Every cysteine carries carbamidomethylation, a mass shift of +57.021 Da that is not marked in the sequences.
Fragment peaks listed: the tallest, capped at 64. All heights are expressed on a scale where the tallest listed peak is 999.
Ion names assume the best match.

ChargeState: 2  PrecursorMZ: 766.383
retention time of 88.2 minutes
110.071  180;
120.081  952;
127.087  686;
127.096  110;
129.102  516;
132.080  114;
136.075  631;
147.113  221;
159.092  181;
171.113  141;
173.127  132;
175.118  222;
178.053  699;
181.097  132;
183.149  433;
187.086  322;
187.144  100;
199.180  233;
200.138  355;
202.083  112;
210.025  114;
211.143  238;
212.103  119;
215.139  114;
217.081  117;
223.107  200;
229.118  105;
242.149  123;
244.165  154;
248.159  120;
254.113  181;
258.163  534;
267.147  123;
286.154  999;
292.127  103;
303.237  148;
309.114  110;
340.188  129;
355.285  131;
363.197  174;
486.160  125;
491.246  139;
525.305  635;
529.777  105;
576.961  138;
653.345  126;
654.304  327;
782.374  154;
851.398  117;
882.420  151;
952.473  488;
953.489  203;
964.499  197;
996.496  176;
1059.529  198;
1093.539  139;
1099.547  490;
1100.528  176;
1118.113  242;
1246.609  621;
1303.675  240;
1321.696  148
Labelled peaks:
147.11,y1 +K
248.16,y2 +T
491.25,y4 +QD
654.30,y5 +Y
782.37,y6 +Q
952.47,y8 +GL
1099.55,y9 +F
1246.61,y10 +F
286.15,b2 +VW
129.10,y1-H2O
258.16,a2
120.08,F immonium
136.08,Y immonium
159.09,W immonium
Peptide: VWFFGLQYQDTK 0.99
Modifications: none
Theoretical neutral mass: 1530.7507 Da
Backbone bonds with an ion: 8 of 11
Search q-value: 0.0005
Protein: Moesin (MSN, P26038)
Organism: Homo sapiens
Neutral mass: 1530.751 Da
Termini: one end was not made by the enzyme

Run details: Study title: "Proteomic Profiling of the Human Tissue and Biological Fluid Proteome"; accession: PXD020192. The sample under study is from Homo sapiens. Experimental condition: material: frontal cortex; clinical group: normal. The sample was digested using trypsin. Mass spectrometer: Q Exactive HF. Fragmentation method: HCD.